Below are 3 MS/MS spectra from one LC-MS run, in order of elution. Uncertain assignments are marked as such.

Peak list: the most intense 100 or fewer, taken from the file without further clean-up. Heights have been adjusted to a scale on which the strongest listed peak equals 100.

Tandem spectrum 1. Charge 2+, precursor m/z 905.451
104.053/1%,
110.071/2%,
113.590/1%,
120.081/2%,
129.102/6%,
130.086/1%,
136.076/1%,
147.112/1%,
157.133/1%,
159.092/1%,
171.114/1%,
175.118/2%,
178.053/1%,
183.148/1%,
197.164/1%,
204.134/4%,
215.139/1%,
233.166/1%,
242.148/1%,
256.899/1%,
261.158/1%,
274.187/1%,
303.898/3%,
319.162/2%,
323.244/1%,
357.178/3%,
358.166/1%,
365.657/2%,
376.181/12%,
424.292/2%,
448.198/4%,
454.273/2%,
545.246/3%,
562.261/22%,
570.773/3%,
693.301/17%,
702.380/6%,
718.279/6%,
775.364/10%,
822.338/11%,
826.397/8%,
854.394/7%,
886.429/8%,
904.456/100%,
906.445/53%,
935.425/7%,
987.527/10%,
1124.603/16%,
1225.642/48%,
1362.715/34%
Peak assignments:
| m/z | ion |
|---|---|
| 104.053 | immonium M |
| 129.102 | y1-H2O |
| 130.086 | y1-NH3 |
| 147.112 | y1 |
| 159.092 | immonium W |
| 204.134 | y2 |
| 319.162 | y3 |
| 323.244 | b3-H2O |
| 357.178 | int NEL |
| 358.166 | y4-H2O |
| 376.181 | y4 |
| 424.292 | b4-H2O |
| 562.261 | y5 |
| 693.301 | y6 |
| 822.338 | y7 |
| 935.425 | y8 |
Ranking:
* KVLTSTNELEMWGDGK via the M+2 peak (prob. 95%)
Modified residues: none
Intensity explained: 21%
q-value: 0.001
Order taken from the database: K1-E8

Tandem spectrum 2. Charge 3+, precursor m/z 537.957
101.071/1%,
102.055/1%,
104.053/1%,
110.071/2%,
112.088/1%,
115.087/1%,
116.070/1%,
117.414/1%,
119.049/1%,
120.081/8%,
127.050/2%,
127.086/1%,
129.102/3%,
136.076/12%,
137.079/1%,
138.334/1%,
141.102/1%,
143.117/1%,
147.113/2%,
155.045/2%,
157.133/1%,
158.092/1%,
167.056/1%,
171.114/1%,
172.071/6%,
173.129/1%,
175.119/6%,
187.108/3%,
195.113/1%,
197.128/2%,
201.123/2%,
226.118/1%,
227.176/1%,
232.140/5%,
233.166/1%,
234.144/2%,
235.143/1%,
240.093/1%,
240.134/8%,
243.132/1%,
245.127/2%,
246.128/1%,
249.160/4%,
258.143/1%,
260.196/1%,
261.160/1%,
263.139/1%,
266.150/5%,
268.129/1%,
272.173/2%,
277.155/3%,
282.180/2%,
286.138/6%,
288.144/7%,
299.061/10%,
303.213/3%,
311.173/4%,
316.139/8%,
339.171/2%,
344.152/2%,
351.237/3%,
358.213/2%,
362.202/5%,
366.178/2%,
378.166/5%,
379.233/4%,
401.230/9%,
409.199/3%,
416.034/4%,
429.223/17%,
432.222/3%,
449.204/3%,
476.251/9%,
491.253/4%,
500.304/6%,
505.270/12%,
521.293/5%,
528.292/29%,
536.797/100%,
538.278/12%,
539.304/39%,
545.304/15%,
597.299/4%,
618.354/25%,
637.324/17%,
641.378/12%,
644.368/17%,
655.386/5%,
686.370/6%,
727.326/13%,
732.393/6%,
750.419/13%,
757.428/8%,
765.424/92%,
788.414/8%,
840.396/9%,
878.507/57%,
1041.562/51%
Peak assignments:
| m/z | ion |
|---|---|
| 112.088 | immonium R-NH3 |
| 120.081 | immonium F |
| 129.102 | y1-H2O |
| 136.076 | immonium Y |
| 137.079 | immonium Y isotope |
| 147.113 | y1 |
| 155.045 | b2-NH3 |
| 172.071 | b2 |
| 173.129 | int IS-CO |
| 201.123 | int IS |
| 233.166 | int LF-CO |
| 235.143 | int VY-CO |
| 249.160 | int YL-CO |
| 261.160 | int LF |
| 263.139 | int VY |
| 268.129 | b3-NH3 |
| 277.155 | int YL |
| 286.138 | int ADV |
| 303.213 | y2 |
| 378.166 | int DVY |
| 449.204 | int ADVY |
| 505.270 | y4 |
| 521.293 | y8++ |
| 618.354 | y5 |
| 765.424 | y6 |
| 878.507 | y7 |
| 1041.562 | y8 |
Ranking:
* GNLADVYLFISDRK via the M+1 peak (prob. 98%)
Modified residues: none
Intensity explained: 39%
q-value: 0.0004
Order taken from the database: G1-N2, L3-V6, S11-D12

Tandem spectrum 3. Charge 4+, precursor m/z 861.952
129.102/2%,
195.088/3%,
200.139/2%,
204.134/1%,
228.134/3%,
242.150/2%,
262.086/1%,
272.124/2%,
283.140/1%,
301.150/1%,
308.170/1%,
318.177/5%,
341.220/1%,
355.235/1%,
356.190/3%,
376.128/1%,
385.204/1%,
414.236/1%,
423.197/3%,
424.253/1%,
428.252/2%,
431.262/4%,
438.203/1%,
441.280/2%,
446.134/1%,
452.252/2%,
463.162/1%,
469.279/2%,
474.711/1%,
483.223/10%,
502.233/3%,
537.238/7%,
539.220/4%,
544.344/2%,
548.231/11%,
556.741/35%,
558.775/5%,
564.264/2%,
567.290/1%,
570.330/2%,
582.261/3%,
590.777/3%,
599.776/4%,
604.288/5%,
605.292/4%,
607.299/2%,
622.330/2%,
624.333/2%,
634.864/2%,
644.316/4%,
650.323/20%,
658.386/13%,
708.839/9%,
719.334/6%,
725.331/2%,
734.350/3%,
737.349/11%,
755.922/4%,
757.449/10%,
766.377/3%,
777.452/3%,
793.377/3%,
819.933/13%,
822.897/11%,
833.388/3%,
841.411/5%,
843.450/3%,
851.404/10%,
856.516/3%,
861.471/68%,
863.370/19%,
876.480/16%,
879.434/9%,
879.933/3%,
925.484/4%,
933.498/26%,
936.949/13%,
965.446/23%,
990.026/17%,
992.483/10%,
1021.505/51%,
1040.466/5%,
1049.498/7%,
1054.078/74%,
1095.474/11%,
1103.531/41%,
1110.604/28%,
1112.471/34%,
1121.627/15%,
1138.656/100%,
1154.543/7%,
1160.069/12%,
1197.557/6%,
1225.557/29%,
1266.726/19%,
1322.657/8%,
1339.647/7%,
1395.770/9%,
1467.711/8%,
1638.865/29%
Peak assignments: no ion series assigned
Ranking: unknown

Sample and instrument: The sample comes from Polytomella sp. SAG 198.80. The study asks which metabolic pathways let the non-photosynthetic green alga Polytomella sp. assimilate butyrate, a volatile fatty acid found in dark fermentation effluents. Cells were grown on acetate or butyrate at 1 gC/L, sampled in exponential phase and compared by label-free quantitative proteomics, with three biological replicates per carbon source. Sample conditions: strain: SAG 198.80; material: cells; medium: HBP medium with butyrate (1 gC/L); time: exponential growth phase. Enzyme: trypsin. Which instrument? Q Exactive HF.